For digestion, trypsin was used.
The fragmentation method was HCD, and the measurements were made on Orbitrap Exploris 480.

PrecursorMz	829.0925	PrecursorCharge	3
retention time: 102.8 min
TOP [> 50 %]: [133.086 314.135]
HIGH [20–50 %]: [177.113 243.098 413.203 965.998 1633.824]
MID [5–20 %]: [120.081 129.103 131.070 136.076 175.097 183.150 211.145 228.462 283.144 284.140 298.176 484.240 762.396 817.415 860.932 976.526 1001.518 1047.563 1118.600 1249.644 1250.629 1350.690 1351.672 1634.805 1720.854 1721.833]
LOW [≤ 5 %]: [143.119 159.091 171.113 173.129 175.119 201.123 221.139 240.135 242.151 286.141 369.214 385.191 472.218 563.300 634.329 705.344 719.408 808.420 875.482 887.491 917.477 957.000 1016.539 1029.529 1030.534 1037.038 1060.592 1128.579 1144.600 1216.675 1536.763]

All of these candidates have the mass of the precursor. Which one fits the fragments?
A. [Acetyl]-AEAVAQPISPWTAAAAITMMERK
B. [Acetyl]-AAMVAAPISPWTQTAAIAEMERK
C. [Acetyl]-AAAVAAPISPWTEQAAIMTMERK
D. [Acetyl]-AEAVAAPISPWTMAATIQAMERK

Best fit: D

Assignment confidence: very strong, 99%
Annotated peaks: y1-H2O at 129.103, int(AV-CO) at 143.119, Imm-W at 159.091, int(AV) at 171.113, int(IS-CO) at 173.129, int(PI-CO) at 183.150, int(IS) at 201.123, int(PI) at 211.145, int(AAP) at 240.135, int(IQ) at 242.151, b2 at 243.098, int(PW) at 284.140, a3 at 286.141, int(PIS) at 298.176, b3 at 314.135, int(APIS) at 369.214, b4 at 413.203, int(SPWT) at 472.218, b5 at 484.240, y4 at 563.300, y5 at 634.329, y6 at 762.396, y14²⁺ at 817.415, y15²⁺ at 860.932, y7 at 875.482, y16²⁺ at 917.477, y17-H2O²⁺ at 957.000, y17²⁺ at 965.998, y8 at 976.526, y18²⁺ at 1001.518, y9-NH3 at 1030.534, y19²⁺ at 1037.038, y9 at 1047.563, y10 at 1118.600, y11 at 1249.644, y12 at 1350.690, y13 at 1536.763, y14 at 1633.824, y15 at 1720.854